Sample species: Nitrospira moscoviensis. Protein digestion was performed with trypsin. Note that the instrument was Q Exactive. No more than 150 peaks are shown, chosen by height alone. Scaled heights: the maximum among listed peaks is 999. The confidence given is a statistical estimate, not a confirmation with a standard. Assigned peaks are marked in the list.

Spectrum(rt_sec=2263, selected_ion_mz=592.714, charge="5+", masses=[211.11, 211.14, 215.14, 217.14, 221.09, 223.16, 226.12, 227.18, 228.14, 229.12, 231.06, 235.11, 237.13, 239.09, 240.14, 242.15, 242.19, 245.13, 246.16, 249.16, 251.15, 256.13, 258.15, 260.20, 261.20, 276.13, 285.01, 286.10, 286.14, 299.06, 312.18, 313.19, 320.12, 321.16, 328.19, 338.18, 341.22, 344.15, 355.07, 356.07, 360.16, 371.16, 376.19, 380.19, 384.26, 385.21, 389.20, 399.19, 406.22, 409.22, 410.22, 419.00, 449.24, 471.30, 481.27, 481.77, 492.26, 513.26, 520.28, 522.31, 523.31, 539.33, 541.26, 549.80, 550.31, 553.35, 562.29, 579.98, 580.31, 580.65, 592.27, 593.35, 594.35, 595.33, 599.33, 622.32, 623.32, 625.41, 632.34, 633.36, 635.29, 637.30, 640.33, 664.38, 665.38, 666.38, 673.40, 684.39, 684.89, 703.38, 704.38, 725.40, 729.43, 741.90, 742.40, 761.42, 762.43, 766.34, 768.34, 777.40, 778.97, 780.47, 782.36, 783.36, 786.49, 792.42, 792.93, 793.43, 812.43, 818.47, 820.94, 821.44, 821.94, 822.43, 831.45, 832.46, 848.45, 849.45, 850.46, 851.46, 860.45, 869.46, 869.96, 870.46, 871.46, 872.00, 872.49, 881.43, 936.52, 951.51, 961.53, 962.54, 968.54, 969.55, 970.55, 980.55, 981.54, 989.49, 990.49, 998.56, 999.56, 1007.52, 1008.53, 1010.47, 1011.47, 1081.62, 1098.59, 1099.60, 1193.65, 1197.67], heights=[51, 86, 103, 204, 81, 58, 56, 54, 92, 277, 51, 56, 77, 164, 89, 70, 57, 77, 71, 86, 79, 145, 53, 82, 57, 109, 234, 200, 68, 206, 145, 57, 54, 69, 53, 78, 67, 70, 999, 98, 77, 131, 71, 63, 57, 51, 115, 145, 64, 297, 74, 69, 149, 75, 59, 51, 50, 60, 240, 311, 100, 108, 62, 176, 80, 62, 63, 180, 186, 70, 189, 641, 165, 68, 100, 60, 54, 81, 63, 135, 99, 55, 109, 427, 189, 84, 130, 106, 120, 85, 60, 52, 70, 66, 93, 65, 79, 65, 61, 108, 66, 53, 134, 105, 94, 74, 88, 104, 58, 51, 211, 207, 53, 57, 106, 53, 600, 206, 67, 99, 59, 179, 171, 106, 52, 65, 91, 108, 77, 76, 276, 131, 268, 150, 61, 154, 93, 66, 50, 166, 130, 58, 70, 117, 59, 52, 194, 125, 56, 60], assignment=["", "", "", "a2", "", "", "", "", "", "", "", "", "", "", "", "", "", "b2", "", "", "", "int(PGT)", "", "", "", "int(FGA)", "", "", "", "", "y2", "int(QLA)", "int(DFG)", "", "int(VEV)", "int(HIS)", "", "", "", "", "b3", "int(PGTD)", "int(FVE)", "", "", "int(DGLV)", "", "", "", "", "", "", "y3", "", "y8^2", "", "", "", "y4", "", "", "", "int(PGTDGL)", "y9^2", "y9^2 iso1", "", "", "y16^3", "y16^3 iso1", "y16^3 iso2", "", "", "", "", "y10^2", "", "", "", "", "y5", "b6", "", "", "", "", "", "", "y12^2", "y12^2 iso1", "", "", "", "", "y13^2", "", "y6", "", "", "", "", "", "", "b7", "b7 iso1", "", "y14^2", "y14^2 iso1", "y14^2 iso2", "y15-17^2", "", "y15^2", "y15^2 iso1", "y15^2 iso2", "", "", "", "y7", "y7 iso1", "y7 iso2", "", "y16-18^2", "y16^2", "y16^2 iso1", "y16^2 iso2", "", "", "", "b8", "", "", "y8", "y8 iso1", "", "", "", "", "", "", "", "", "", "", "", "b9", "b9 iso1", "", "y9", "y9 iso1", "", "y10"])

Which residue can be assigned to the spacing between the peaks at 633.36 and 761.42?
Delta = 128.06; match: glutamine (Q) (residue mass 128.06).

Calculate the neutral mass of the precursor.
M = (m/z − 1.00728) × 5 = 2958.534 Da.

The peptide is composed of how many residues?
It has 27 residues.

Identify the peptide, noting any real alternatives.
IMDFGAFVEVLPGTDGLVHISQLAHHR
Match probability: 0.99

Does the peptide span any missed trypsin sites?
No missed sites.

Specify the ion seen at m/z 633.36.
The peak at m/z 633.36 is y5: the last 5 residues (LAHHR), charge 1+.

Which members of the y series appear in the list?
y2, y3, y4, y5, y6, y7, y8, y9, y10, y12, y13, y14, y15 and y16.

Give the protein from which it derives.
Polyribonucleotide nucleotidyltransferase (pnp, A0A0K2GJQ2), residues 630 to 656.